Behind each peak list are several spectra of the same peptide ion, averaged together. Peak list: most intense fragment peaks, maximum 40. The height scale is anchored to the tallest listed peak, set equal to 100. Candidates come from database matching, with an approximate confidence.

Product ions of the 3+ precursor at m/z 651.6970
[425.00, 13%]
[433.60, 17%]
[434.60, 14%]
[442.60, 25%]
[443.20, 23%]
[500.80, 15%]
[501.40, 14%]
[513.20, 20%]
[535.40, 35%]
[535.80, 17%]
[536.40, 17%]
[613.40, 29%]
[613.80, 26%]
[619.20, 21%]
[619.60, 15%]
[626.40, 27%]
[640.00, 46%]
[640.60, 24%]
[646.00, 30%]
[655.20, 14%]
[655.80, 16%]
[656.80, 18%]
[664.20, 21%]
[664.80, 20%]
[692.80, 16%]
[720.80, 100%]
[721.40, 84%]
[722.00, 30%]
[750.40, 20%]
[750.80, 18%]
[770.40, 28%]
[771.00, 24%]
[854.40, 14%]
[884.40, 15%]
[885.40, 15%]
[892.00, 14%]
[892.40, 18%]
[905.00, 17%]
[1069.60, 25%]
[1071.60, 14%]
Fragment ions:
626.40: y6
885.40: y9 +STA
1069.60: y11 +PS
535.40: y11^2
613.80: y12^2 +R
656.80: y13^2 +S
720.80: y15^2 +GA
770.40: y16^2 +V
892.40: y18^2 +NE
513.20: b5
884.40: b9
664.20: b14^2
854.40: b18^2
692.80: b15^2 or y14^2
646.00: precursor-H2O^3
Shortlist:
  AVNEVGASRPSSTAGPIIVK (99%)
Elemental formula: C84H145N25O28
Share of listed intensity explained: 42%
Residues the ladder does not order: A1-V2, N3-E4, G6-A7, P10-S11, S12-A14, G15-I18, V19-K20

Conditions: The sample under study is from Danio rerio. Fragmentation = CID. Fragment tolerance: 0.5 m/z.